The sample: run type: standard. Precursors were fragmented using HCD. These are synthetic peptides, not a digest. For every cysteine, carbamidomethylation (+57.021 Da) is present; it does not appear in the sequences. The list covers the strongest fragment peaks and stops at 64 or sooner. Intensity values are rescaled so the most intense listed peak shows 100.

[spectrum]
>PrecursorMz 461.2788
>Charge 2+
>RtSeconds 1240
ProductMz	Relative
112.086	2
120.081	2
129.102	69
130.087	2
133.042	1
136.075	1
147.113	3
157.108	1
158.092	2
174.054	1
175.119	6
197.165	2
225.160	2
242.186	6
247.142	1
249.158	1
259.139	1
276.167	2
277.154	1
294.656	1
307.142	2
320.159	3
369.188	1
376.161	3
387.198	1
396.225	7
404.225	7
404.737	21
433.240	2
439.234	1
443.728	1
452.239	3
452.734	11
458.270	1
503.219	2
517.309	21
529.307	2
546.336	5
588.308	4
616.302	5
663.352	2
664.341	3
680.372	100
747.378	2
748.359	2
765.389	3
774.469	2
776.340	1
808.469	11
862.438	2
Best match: IKYLQTR
Probability: 0.99
Modifications: none | Molecular formula: C42H72N12O11 | Order taken from the database: none
Annotation:
| m/z | ion |
|---|---|
| 112.09 | imm. R-NH3 |
| 136.08 | imm. Y |
| 157.11 | y(1)-H2O |
| 158.09 | y(1)-NH3 |
| 175.12 | y(1) |
| 225.16 | b(2)-NH3 |
| 242.19 | b(2) |
| 249.16 | internal YL-CO |
| 259.14 | y(2)-NH3 |
| 276.17 | y(2) |
| 277.15 | internal YL |
| 387.20 | y(3)-NH3 |
| 396.23 | y(6)-NH3²⁺ |
| 404.23 | y(3) |
| 404.74 | y(6)²⁺ |
| 517.31 | y(4) |
| 663.35 | y(5)-NH3 |
| 680.37 | y(5) |
| 808.47 | y(6) |